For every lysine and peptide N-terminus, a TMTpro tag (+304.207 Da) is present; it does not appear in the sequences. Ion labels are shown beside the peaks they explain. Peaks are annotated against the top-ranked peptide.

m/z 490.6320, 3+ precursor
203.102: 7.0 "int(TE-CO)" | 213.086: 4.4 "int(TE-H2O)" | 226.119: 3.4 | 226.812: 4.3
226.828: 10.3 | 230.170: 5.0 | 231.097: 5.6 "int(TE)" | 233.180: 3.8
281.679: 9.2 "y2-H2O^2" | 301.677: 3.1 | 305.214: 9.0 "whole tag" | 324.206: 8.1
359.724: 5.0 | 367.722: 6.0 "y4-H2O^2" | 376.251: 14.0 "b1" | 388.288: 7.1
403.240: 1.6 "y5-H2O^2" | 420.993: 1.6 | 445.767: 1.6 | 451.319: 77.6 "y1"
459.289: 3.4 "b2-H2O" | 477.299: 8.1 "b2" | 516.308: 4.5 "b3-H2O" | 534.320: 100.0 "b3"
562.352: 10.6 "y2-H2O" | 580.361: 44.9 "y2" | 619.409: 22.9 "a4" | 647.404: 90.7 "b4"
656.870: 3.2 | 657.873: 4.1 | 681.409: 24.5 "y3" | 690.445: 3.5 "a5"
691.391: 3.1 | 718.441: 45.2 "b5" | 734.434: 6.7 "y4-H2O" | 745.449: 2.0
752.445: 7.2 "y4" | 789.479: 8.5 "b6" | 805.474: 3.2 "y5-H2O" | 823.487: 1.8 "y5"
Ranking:
- ATGLAATEK (99%)
Elemental formula: C52[13C]14H114N12[15N]4O20 | Theoretical neutral mass: 1468.8746 Da | Mass error: -0.3 ppm | Backbone bonds with an ion: 8 of 8 | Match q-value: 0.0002 | Taxon: Bdellovibrio bacteriovorus

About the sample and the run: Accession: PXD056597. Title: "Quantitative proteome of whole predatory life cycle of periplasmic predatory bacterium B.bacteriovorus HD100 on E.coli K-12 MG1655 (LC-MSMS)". The sample derives from Bdellovibrio bacteriovorus HD100. Conditions of this sample: strain: HD100 and K-12 MG1655; material: cell pellet; genotype: wild type; medium: Ca/HEPES buffer. Proteins were proteolysed with trypsin. Spectra from Orbitrap Fusion Lumos.